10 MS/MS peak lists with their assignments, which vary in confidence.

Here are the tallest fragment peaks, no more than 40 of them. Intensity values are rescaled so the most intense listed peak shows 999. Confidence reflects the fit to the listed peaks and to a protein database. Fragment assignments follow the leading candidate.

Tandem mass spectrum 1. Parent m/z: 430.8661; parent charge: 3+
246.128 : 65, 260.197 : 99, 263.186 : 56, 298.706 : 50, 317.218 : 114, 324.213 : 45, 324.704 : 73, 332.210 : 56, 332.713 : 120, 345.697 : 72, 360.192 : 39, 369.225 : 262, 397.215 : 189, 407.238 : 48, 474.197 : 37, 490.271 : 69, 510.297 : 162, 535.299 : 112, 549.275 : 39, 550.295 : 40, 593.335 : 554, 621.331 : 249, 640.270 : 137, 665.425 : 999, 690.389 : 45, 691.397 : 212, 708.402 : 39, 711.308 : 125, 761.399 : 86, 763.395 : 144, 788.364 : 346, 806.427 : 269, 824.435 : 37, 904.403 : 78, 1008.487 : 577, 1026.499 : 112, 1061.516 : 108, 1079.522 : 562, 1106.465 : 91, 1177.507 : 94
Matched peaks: y3 = 369.225; y7 = 904.403; y9 = 1106.465; y10 = 1177.507; y5-98 = 535.299; y6-98 = 691.397; y7-98 = 806.427; y9-98 = 1008.487; y10-98 = 1079.522; internal SDDR = 474.197
Shortlist:
- LASDDRPS(ph)PPR (fairly confident, 95%)
Mods: phosphorylation on S8
Theoretical neutral mass: 1289.5765 Da
Bonds covered: 4 of 10
Taxon: Homo sapiens

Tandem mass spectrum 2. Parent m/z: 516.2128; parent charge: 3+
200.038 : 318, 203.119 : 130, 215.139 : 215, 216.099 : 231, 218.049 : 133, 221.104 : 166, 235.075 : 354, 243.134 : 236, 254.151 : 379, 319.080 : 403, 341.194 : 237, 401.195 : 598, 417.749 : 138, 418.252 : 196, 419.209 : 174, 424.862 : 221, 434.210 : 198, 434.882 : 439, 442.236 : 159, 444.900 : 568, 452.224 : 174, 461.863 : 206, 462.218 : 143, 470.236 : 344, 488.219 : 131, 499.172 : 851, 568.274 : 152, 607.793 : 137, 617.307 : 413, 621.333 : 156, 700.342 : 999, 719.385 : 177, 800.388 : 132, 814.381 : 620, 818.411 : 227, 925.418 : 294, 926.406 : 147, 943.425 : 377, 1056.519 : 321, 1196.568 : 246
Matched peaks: y3 = 341.194; y4 = 470.236; y5 = 617.307; b2 = 235.075; y4-18 = 452.224; y6-98 = 700.342; y7-98 = 814.381; y8-98 = 943.425; y9-98 = 1056.519; y11-98^2+ = 607.793; b5-18 = 488.219
Shortlist:
- SM(ox)GTLENT(ph)FEGHK (confident, 98%)
Mods: oxidation on M2 and phosphorylation on T8
Theoretical neutral mass: 1545.6171 Da
Bonds covered: 4 of 12
Taxon: Homo sapiens

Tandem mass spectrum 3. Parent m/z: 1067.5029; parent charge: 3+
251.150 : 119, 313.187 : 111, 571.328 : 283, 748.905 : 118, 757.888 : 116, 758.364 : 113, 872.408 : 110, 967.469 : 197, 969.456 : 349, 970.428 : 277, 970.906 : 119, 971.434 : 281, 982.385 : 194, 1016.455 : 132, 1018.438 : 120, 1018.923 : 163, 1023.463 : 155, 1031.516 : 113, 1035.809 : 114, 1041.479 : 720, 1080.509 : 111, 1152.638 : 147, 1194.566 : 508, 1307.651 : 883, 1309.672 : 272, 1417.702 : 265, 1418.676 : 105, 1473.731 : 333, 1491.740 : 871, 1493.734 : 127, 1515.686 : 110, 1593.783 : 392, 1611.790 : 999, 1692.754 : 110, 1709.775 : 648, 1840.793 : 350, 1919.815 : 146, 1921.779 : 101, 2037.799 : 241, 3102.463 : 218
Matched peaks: y9 = 1041.479; y15 = 1709.775; b10 = 1194.566; b11 = 1307.651; b13 = 1491.740; y9-18 = 1023.463; y13-98 = 1417.702; y15-98 = 1611.790; y15-17 = 1692.754; b13-18 = 1473.731
Shortlist:
- VKEVHDELEDLPSPPPPLS(ph)PPPTTS(ph)PHK (tentative, 45%)
- VKEVHDELEDLPSPPPPLS(ph)PPPTT(ph)SPHK (doubtful, 5%)
- VKEVHDELEDLPSPPPPLS(ph)PPPT(ph)TSPHK (doubtful, 5%)
- something else (tentative, 45%)
These differ only in where the modification sits.

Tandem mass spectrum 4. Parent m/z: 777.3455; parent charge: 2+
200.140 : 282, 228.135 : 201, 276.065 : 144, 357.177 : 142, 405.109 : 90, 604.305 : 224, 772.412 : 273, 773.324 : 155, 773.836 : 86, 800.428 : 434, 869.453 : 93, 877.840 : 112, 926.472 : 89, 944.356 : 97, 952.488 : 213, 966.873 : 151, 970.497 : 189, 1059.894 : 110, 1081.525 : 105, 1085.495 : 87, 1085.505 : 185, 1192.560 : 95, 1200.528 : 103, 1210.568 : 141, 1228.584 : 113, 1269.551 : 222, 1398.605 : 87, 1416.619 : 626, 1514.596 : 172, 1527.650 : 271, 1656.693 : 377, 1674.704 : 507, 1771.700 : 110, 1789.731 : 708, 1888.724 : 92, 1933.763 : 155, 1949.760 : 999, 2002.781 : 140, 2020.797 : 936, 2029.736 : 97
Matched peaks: y5 = 604.305; y7 = 800.428; b2 = 228.135; b3 = 357.177; y8-98 = 869.453; y9-98 = 970.497; y11-98 = 1228.584; b10-98 = 1081.525; a2 = 200.140
Shortlist:
- NLEETS(ph)PVTQAER (fairly confident, 85%)
- NLEET(ph)SPVTQAER (doubtful, 10%)
These differ only in where the modification sits.
Mods: phosphorylation on S6
Theoretical neutral mass: 1552.6770 Da
Bonds covered: 4 of 12
Taxon: Homo sapiens

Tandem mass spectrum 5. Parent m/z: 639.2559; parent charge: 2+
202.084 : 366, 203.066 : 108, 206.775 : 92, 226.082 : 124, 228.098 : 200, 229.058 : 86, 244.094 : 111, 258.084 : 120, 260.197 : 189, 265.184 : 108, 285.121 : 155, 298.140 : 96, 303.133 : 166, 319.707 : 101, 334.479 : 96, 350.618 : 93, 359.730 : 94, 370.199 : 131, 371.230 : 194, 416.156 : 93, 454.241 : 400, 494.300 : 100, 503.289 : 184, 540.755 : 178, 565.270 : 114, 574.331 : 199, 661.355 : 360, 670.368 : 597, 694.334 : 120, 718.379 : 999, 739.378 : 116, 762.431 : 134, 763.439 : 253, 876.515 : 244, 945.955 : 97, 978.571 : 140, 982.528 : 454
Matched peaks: y2 = 260.197; b2 = 202.084
Shortlist:
- SNFS(ph)NSADDIK (tentative, 45%)
- SNFSNS(ph)ADDIK (doubtful, 15%)
- something else (tentative, 40%)
These differ only in where the modification sits.

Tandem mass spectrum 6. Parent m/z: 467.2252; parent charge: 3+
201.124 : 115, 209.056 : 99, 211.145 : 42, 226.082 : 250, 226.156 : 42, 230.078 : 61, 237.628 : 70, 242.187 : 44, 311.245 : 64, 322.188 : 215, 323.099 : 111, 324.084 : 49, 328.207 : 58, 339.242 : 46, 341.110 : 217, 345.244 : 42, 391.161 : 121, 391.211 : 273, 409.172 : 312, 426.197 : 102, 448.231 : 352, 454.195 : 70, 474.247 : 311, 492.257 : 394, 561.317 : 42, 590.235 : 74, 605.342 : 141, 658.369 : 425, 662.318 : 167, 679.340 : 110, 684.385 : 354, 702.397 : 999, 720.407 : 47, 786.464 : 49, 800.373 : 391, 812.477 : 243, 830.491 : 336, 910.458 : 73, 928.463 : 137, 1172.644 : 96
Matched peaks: y2 = 322.188; y4 = 590.235; y6 = 800.373; y7 = 928.463; y3-98 = 391.211; y4-98 = 492.257; y5-98 = 605.342; y6-98 = 702.397; y7-98 = 830.491; y7-18 = 910.458; y10-98 = 1172.644; b2-18 = 226.082; b3-18 = 341.110; b4-18 = 454.195; b6-18 = 679.340; internal PL = 211.145; internal KP = 226.156; internal ND = 230.078; internal IK = 242.187
Shortlist:
- ENDIKPLTS(ph)FR (fairly confident, 90%)
- ENDIKPLT(ph)SFR (doubtful, 5%)
These differ only in where the modification sits.
Mods: phosphorylation on S9
Theoretical neutral mass: 1398.6544 Da
Bonds covered: 4 of 10
Taxon: Homo sapiens

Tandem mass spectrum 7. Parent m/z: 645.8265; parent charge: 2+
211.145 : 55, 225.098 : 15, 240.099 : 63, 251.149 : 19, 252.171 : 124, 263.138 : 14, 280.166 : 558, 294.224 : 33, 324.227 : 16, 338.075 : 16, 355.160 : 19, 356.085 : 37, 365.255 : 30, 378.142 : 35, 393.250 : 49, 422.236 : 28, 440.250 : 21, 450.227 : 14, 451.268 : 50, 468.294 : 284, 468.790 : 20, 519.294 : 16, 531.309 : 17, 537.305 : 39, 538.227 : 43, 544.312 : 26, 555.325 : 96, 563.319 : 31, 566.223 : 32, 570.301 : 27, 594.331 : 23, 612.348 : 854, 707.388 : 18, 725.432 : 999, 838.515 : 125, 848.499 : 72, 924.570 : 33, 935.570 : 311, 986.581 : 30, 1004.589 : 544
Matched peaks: y4 = 468.294; y5 = 555.325; y6 = 612.348; y7 = 725.432; y8 = 838.515; y9 = 935.570; b3 = 356.085; b5 = 566.223; y4-17 = 451.268; y6-18 = 594.331; y10-98 = 1004.589; b3-18 = 338.075; b4-98 = 355.160; a5 = 538.227; internal PI = 211.145; internal PII = 324.227; internal S(ph)PI = 378.142
Shortlist:
- STS(ph)PIIGSPPVR (leaning, 75%)
- S(ph)TSPIIGSPPVR (doubtful, 15%)
- ST(ph)SPIIGSPPVR (doubtful, 10%)
These differ only in where the modification sits.
Taxon: Homo sapiens

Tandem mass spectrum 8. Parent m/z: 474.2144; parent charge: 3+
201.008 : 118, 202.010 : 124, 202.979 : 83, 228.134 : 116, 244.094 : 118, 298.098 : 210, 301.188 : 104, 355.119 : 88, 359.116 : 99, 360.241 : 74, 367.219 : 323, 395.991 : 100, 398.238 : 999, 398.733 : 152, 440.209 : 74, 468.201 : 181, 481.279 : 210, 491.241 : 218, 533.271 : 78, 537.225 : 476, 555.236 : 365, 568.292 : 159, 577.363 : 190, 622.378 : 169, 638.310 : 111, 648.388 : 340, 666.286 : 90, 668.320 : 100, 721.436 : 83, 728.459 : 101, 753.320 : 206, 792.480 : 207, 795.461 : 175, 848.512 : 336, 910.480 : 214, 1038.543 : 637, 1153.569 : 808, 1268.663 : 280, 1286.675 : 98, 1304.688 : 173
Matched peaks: y3 = 301.188; y4 = 398.238; y6 = 666.286; y7 = 753.320; b2 = 298.098; b3 = 355.119; b4 = 468.201; b5 = 555.236; b6 = 668.320; y5-98 = 481.279; b5-18 = 537.225; a4 = 440.209
Shortlist:
- HC(cam)GLSLSST(ph)PPGK (leaning, 70%)
- HC(cam)GLSLSS(ph)TPPGK (doubtful, 25%)
These differ only in where the modification sits.
Taxon: Homo sapiens

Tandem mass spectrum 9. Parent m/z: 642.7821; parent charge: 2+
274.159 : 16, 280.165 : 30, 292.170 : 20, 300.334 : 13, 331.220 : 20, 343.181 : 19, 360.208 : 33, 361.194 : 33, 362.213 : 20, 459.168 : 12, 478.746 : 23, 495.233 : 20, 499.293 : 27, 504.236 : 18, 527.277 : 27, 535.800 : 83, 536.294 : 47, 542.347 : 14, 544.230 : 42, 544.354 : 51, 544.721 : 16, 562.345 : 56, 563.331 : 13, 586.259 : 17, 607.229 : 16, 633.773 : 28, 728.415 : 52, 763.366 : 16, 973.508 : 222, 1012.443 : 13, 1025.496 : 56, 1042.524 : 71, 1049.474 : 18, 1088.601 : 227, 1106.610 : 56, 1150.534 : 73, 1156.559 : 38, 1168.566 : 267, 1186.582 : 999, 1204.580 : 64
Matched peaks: y2 = 331.220; y6 = 763.366; y8 = 973.508; y8-17^2+ = 478.746; y9-98 = 1042.524; prec-18^2+ = 633.773
Shortlist:
- SGS(ph)PISSEERR (leaning, 80%)
- S(ph)GSPISSEERR (doubtful, 10%)
These differ only in where the modification sits.
Taxon: Homo sapiens

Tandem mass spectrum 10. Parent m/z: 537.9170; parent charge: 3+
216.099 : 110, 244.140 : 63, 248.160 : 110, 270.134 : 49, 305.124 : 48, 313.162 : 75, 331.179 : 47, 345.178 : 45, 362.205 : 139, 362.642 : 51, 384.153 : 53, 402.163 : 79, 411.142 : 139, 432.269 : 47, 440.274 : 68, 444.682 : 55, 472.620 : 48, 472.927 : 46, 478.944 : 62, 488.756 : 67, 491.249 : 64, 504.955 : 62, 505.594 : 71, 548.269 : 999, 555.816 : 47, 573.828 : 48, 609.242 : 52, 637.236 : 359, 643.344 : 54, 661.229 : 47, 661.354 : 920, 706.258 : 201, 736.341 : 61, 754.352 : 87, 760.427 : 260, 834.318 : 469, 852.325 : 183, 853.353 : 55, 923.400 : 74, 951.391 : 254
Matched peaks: y2 = 248.160; y3 = 362.205; y4 = 491.249; y5 = 548.269; y6 = 661.354; y6^2+ = 331.179; y7 = 760.427; b2 = 244.140; b3 = 411.142; b5 = 637.236; b6^2+ = 362.642; b7 = 852.325; b8 = 951.391; y3-17 = 345.178; y6-18 = 643.344; b3-98 = 313.162; b5-98^2+ = 270.134; b6-18 = 706.258; b7-98 = 754.352; b7-18 = 834.318; a5 = 609.242; a8 = 923.400; internal SQ = 216.099; internal GENT = 402.163
Shortlist:
- SRS(ph)PESQVIGENTK (confident, 98%)
Mods: phosphorylation on S3
Theoretical neutral mass: 1610.7301 Da
Bonds covered: 10 of 13
Taxon: Homo sapiens

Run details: The sample comes from Homo sapiens. Digestion protease: trypsin. The experiment used Q Exactive HF-X as its mass spectrometer. Fragment m/z values are singly charged equivalents where a charge could be assigned, and as recorded otherwise.